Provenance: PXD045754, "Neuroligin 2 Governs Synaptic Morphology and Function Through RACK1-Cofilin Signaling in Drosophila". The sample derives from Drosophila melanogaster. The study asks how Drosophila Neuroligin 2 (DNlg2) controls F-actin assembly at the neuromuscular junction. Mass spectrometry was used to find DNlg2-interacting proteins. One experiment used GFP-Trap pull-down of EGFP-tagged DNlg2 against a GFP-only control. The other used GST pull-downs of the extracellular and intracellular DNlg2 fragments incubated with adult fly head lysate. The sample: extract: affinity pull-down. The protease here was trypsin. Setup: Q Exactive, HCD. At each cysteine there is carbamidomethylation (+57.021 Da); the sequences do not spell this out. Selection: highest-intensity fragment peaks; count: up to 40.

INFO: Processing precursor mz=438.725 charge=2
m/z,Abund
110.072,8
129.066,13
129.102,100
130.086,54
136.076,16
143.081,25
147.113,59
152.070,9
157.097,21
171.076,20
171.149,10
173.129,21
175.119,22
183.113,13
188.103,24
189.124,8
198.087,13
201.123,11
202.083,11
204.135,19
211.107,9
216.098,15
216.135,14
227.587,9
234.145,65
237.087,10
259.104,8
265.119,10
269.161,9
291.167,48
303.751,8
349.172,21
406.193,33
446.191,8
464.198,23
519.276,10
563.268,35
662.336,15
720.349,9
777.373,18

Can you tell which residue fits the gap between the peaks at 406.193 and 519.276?
Between the peaks lies a gap of 113.083, matching leucine or isoleucine (L/I), for which the residue mass is 113.084.

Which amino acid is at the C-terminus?
Lysine, written K.

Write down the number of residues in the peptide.
Peptide length = 9 residues.

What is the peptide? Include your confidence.
#1 VGSNIDSGK: firm, 99%

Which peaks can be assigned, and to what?
129.102 = a2, 130.086 = y1-NH3, 147.113 = y1, 157.097 = b2, 202.083 = internal-SN, 204.135 = y2, 216.135 = a3, 259.104 = internal-GSN, 291.167 = y3, 406.193 = y4, 519.276 = y5, 720.349 = y7, 777.373 = y8
Probably mixed in: NTVVDDSK, charge 2, m/z 439.22; its peaks: 216.098 = b2, 234.145 = y2, 349.172 = y3, 464.198 = y4, 563.268 = y5, 662.336 = y6